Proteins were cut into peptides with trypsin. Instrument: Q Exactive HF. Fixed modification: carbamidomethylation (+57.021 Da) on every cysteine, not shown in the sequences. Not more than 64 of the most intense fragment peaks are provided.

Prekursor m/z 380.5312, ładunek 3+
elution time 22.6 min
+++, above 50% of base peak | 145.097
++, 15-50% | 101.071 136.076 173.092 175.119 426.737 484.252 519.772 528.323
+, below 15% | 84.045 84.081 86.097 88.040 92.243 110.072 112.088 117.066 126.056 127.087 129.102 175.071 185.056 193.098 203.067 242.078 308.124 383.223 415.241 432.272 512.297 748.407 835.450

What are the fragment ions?
- 175.119: y1
- 432.272: y3
- 383.223: y6++
- 426.737: y7++
- 484.252: y8++
- 519.772: y9++
- 173.092: b2
- 415.241: y3-NH3
- 528.323: y4-NH3
- 748.407: y6-NH3
- 835.450: y7-NH3
- 145.097: a2
- 175.071: internal-DS-CO
- 185.056: internal-DS-H2O
- 203.067: internal-DS
- 308.124: internal-SGY
- 86.097: immonium L/I
- 88.040: immonium D
- 112.088: immonium R-NH3
- 136.076: immonium Y

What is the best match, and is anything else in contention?
TADSGYLTRR
Confidence: 0.99
Not ruled out: none close